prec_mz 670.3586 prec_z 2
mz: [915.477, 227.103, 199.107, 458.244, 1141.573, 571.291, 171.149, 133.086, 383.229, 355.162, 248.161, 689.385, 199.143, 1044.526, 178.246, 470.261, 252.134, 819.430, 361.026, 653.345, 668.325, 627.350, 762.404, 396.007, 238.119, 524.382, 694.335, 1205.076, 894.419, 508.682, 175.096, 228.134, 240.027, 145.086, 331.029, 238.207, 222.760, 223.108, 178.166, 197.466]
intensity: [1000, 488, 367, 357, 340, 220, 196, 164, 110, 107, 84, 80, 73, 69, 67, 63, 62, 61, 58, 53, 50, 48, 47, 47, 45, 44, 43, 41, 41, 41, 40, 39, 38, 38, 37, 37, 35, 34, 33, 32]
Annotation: 171.15 [a2] | 199.11 [internal PE-CO] | 199.14 [b2] | 227.10 [internal PE] | 248.16 [y2] | 355.16 [internal PEQ] | 458.24 [y8++] | 571.29 [y10++] | 668.33 [internal PEQLAE] | 689.39 [y6] | 915.48 [y8] | 1044.53 [y9] | 1141.57 [y10]
Best hit: VVPEPEQLAETK - 85% or other - 15%
Mods: none
Formula: C59H98N14O21
Calculated mass: 1338.7031 Da
Matched intensity: 71%
Bonds covered: 5 of 11

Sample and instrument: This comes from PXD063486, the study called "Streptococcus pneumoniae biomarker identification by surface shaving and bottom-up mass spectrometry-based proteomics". Sample: Streptococcus pneumoniae. The sample: strain: CCUG 17113; material: intact cells (surface-shaved peptides); medium: Columbia agar with 5% horse blood; time: 18 h (stationary phase); extract: trypsin surface shaving; method: Orbitrap Fusion Lumos, DDA. enzyme=trypsin.